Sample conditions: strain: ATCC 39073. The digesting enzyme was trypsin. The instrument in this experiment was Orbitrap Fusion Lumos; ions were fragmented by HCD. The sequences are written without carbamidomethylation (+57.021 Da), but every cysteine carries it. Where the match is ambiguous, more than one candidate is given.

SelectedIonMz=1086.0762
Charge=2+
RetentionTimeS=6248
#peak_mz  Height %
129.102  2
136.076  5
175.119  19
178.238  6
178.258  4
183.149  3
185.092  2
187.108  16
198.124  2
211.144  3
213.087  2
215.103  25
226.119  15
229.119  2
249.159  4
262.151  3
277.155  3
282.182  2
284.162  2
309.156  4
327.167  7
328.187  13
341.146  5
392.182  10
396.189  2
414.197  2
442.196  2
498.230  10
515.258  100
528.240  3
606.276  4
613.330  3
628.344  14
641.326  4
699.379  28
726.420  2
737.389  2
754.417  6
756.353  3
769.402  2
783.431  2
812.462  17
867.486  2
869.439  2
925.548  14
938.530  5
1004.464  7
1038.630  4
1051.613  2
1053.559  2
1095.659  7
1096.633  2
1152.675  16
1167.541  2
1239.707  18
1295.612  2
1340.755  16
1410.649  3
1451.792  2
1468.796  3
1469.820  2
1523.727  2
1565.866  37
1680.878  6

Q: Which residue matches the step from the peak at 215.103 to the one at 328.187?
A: They sit 113.084 apart, and that matches leucine or isoleucine (L/I) (residue mass 113.084).

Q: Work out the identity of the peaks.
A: 175.119 (y1) | 515.258 (y4) | 628.344 (y5) | 699.379 (y6) | 812.462 (y7) | 925.548 (y8) | 1038.630 (y9) | 1095.659 (y10) | 1152.675 (y11) | 1239.707 (y12) | 1340.755 (y13) | 1565.866 (y15) | 783.431 (y15^2) | 1680.878 (y16) | 215.103 (b2) | 328.187 (b3) | 606.276 (b5) | 498.230 (y4-NH3) | 1451.792 (y14-NH3) | 187.108 (a2) | 183.149 (internal IP-CO) | 185.092 (internal DP-CO) | 198.124 (internal PQ-CO) | 211.144 (internal IP) | 213.087 (internal DP) | 226.119 (internal PQ) | 249.159 (internal LY-CO) | 277.155 (internal LY) | 282.182 (internal AIP) | 309.156 (internal PQT-H2O) | 327.167 (internal PQT) | 341.146 (internal DPQ) | 392.182 (internal LYD) | 414.197 (internal PQTS) | 442.196 (internal DPQT) | 528.240 (internal PQTSGG) | 136.076 (immonium Y)

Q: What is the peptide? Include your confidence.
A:
1. DVLYDPQTSGGLLIAIPQDR [99%]

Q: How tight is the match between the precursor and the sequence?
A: The calculated m/z comes out at 1086.0708, for an error of +5.0 ppm.